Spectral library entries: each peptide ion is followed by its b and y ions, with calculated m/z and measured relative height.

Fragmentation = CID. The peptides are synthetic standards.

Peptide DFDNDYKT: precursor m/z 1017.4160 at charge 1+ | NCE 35
378.13|10 [b3], 411.22|25 [y3], 492.17|24 [b4]
526.25|16 [y4], 607.20|58 [b5], 640.29|41 [y5]
755.32|21 [y6], 770.26|100 [b6], 898.36|88 [b7]
902.39|92 [y7]

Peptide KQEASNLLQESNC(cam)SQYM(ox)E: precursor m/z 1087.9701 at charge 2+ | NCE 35
386.20|3 [b3], 457.24|6 [b4], 458.16|24 [y3]
544.27|5 [b5], 586.22|6 [y4], 658.32|7 [b6]
673.25|14 [y5], 771.40|33 [b7], 833.28|20 [y6]
884.48|100 [b8], 940.93|8 [b16++], 947.32|25 [y7]
1012.54|83 [b9], 1014.44|42 [b17++], 1034.36|63 [y8]
1141.58|76 [b10], 1163.40|42 [y9], 1228.62|28 [b11]
1291.46|63 [y10], 1342.66|22 [b12], 1404.54|35 [y11]
1502.69|20 [b13], 1517.62|8 [y12], 1589.72|11 [b14]
1631.67|5 [y13], 1717.78|29 [b15], 1718.70|32 [y14]
1789.74|4 [y15], 1880.84|13 [b16], 1918.78|2 [y16]

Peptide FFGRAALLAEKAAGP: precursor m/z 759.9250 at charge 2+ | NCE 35
295.14|1 [b2], 315.17|5 [y4], 382.22|5 [b7++]
443.26|10 [y5], 470.78|15 [y10++], 474.28|1 [b9++]
508.27|5 [b4], 538.80|3 [b10++], 572.30|7 [y6]
579.30|4 [b5], 584.35|9 [y12++], 602.85|9 [b11++]
612.86|5 [y13++], 638.36|84 [b12++], 643.34|12 [y7]
650.34|18 [b6], 673.88|100 [b13++], 686.39|2 [y14++]
702.39|30 [b14++], 763.42|18 [b7], 869.51|3 [y9]
876.51|84 [b8], 947.55|59 [b9], 1011.58|2 [y11]
1076.59|67 [b10], 1204.68|20 [b11], 1224.71|1 [y13]
1275.72|3 [b12], 1346.76|2 [b13], 1403.78|1 [b14]

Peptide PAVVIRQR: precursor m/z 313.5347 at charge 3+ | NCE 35
169.10|21 [b2], 175.12|5 [y1], 268.17|4 [b3]
286.68|5 [y4++], 303.18|3 [y2], 367.23|4 [b4]
385.75|85 [y6++], 421.27|100 [y7++]

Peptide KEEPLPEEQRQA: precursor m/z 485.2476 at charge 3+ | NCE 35
299.17|3 [b5++], 316.16|3 [y5++], 347.69|3 [b6++]
374.21|5 [y3], 387.19|3 [b3], 412.21|7 [b7++]
429.21|100 [y7++], 476.73|6 [b8++], 502.27|9 [y4]
534.28|4 [y9++], 540.76|7 [b9++], 597.32|63 [b5]
598.80|3 [y10++], 618.81|7 [b10++], 631.32|8 [y5]
682.84|8 [b11++], 760.36|3 [y6], 823.42|3 [b7]
857.41|5 [y7]

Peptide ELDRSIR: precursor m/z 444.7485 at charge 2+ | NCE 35
175.12|29 [y1], 257.63|8 [b4++], 266.17|100 [y4++]
288.20|8 [y2], 323.69|8 [y5++], 357.69|8 [b6++]
375.24|25 [y3], 380.23|79 [y6++], 514.26|8 [b4]
601.29|4 [b5], 714.38|29 [b6]

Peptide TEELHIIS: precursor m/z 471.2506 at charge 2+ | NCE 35
219.13|7 [y2], 231.10|29 [b2], 332.22|2 [y3]
360.14|7 [b3], 362.19|27 [b6++], 418.73|100 [b7++]
420.73|2 [y7++], 582.36|8 [y5], 610.28|8 [b5]
711.40|51 [y6], 723.37|44 [b6], 836.45|42 [b7]

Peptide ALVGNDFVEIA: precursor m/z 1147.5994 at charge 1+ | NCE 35
570.29|3 [b6], 717.36|6 [b7], 816.43|14 [b8]
864.41|4 [y8], 945.47|48 [b9], 963.48|7 [y9]
1058.55|100 [b10]